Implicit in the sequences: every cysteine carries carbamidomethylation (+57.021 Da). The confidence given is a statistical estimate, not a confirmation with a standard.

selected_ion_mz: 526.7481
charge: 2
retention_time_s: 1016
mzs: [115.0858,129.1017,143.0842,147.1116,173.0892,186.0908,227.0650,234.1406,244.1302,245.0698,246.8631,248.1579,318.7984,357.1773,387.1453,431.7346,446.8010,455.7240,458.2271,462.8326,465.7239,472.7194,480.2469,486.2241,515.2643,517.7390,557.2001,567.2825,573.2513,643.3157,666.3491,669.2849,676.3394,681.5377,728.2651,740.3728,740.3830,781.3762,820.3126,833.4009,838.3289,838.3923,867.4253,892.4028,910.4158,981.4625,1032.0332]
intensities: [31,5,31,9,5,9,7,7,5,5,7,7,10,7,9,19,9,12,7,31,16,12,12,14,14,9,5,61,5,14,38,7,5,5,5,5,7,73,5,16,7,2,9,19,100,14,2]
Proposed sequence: AAEDVSTMTK [99%]
Mods: none
Precursor error: -3.7 ppm
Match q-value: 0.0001
Source protein: Binding partner of like (CEY00_Acc13989, A0A2R6QQJ4)
Residues: 248-257
Taxon: Actinidia chinensis
Observed mass: 1051.482 Da
Stretches of unproven order: T7-M8
Matched peaks: a2 at 115.0858 | y1-H2O at 129.1017 | b2 at 143.0842 | y1 at 147.1116 | a3 at 244.1302 | y2 at 248.1579 | b4 at 387.1453 | a5 at 458.2271 | y4 at 480.2469 | b5 at 486.2241 | parent-H2O^2 at 517.7390 | y5 at 567.2825 | b6 at 573.2513 | y6 at 666.3491 | y7 at 781.3762 | y8-H2O at 892.4028 | y8 at 910.4158 | y9 at 981.4625

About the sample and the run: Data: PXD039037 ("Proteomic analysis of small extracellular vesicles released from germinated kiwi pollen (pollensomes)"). Sample: Actinidia chinensis. Digestion of the proteins employed trypsin. Data were collected on TripleTOF 6600.